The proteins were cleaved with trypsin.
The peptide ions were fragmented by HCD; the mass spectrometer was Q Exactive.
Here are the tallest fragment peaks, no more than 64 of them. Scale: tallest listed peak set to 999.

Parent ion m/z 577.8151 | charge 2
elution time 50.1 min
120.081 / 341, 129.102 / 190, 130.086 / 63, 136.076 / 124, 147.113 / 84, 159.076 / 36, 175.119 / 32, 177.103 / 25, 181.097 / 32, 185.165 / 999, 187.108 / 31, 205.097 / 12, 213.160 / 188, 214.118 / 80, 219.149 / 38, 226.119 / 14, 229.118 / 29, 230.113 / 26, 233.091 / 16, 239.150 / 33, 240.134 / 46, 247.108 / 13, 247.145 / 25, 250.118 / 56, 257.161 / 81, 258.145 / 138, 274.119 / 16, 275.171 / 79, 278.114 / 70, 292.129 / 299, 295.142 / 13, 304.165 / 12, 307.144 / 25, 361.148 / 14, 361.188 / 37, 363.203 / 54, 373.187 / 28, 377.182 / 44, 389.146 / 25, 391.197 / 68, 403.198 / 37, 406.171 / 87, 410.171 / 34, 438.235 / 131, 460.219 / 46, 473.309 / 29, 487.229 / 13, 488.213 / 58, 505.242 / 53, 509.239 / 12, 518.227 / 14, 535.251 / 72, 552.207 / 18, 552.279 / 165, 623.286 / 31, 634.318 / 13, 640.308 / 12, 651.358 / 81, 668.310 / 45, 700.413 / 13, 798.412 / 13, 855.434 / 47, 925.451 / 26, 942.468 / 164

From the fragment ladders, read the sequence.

The precursor at m/z 577.8151, charge 2+, has a neutral mass of 1153.616 Da.

From the C-terminus, the y series, with water plus one proton (19.018) as its origin:
y1 147.113: +128.095 = K
y2 275.171: +128.058 = Q
y3 438.235: +163.064 = Y
y4 552.279: +114.044 = N
y6 798.412: +246.133 = a gap, perhaps F + V
y7 855.434: +57.022 = G
y8 942.468: +87.034 = S
From the last y ion to the whole peptide (MH+): 212.15 = a gap, perhaps L/I + V

Putting the steps together: {212.15}SG{246.133}NYQK. This is not a full sequence.

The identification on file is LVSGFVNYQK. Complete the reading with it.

- LV: calculated 212.152, observed 212.15
- FV: calculated 246.137, observed 246.133
The whole peptide comes to 1153.613 Da, against 1153.616 measured.

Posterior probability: 99%
Identified fragments: 120.081 (immonium F) | 129.102 (y1-H2O) | 130.086 (y1-NH3) | 136.076 (immonium Y) | 147.113 (y1) | 177.103 (internal GF-CO) | 185.165 (a2) | 187.108 (internal VS) | 205.097 (internal GF) | 213.160 (b2) | 214.118 (internal VN) | 219.149 (internal FV-CO) | 247.145 (internal FV) | 250.118 (internal NY-CO) | 257.161 (y2-H2O) | 258.145 (y2-NH3) | 275.171 (y2) | 278.114 (internal NY) | 292.129 (internal YQ) | 304.165 (internal GFV) | 361.188 (internal FVN) | 377.182 (internal VNY) | 391.197 (y6-NH3++) | 406.171 (internal NYQ) | 438.235 (y3) | 505.242 (internal VNYQ) | 535.251 (y4-NH3) | 552.279 (y4) | 634.318 (y5-NH3) | 798.412 (y6) | 855.434 (y7) | 925.451 (y8-NH3) | 942.468 (y8)